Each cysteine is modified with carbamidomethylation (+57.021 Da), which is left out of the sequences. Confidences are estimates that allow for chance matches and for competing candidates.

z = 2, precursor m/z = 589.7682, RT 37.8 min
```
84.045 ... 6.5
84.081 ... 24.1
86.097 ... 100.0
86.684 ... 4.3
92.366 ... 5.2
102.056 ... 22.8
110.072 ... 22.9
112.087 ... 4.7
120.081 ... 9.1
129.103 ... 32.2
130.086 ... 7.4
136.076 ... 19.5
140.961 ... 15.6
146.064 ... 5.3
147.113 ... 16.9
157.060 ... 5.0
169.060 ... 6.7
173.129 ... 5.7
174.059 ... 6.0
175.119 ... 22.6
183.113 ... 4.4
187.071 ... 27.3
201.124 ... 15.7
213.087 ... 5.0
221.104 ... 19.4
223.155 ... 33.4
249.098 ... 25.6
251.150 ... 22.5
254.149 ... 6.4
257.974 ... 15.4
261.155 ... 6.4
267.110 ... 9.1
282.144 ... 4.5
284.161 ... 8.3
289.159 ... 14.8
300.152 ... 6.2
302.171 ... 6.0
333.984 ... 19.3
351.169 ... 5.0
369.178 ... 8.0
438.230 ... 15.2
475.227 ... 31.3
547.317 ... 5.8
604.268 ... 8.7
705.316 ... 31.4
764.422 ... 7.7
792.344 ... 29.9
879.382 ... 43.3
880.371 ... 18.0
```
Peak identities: y1 +R 175.119; y2 +N 289.159; y4 +GE 475.227; y5 +E 604.268; y6 +T 705.316; y7 +S 792.344; y8 +S 879.382; b2 +EG 187.071; b3 +L 300.152; b2-H2O 169.060; b3-H2O 282.144; b4-H2O 369.178; a1 102.056; internal LS-CO 173.129; internal LS-H2O 183.113; internal LS 201.124; Imm-E-H2O 84.045; Imm-L/I 86.097; Imm-R-NH3 112.087
Proposed peptide: EGLSSTEGENR 99%
Chemical formula: C45H75N15O22
Error: +0.6 ppm
Matched intensity: 50%
Cleavages seen: 8 of 10
Measured neutral mass: 1177.522 Da
Residues the ladder does not order: E1-G2, G8-E9

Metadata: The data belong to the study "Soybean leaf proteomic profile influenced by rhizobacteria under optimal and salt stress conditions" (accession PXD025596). The sample comes from Glycine max. Sample conditions: material: leaf; setting: growth chamber, vermiculite; time: 28 days after planting. The digest was prepared with trypsin. Note that the instrument was Q Exactive HF.